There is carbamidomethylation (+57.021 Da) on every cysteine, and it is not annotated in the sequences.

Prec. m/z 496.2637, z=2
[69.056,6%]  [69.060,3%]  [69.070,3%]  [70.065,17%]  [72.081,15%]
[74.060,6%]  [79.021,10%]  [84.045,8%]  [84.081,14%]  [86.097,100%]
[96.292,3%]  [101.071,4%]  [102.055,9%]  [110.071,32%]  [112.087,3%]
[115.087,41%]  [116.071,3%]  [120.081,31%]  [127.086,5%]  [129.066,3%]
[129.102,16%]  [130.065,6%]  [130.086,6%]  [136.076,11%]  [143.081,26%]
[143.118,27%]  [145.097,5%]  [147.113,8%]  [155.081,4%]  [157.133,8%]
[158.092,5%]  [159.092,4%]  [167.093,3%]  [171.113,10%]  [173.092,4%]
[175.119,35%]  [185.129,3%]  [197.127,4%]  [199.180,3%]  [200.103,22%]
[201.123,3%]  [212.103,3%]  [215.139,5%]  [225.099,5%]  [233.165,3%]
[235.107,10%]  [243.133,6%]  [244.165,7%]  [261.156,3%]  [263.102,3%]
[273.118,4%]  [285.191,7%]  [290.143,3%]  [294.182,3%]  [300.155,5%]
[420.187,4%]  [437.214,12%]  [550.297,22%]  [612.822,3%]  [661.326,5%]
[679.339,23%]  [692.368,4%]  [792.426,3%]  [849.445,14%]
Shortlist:
1) QALEAM[+15.9949]GKK (0.95)
Molecular formula: C41H74N12O14S
Theoretical neutral mass: 990.5168 Da
Mass error: -4.0 ppm
Explained intensity: 36%
Organism: Escherichia coli
Observed mass: 990.513 Da
Fragment assignments:
- 84.045: immonium E-H2O
- 84.081: immonium K-NH3
- 86.097: immonium L/I
- 101.071: a1
- 102.055: immonium E
- 129.102: y1-H2O
- 130.086: y1-NH3
- 147.113: y1
- 200.103: b2
- 285.191: a3
- 550.297: y5
- 661.326: y6-H2O
- 679.339: y6
- 792.426: y7

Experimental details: Organism(s): Escherichia coli. Digestion enzyme: trypsin. Spectra from Q Exactive, fragmentation method HCD.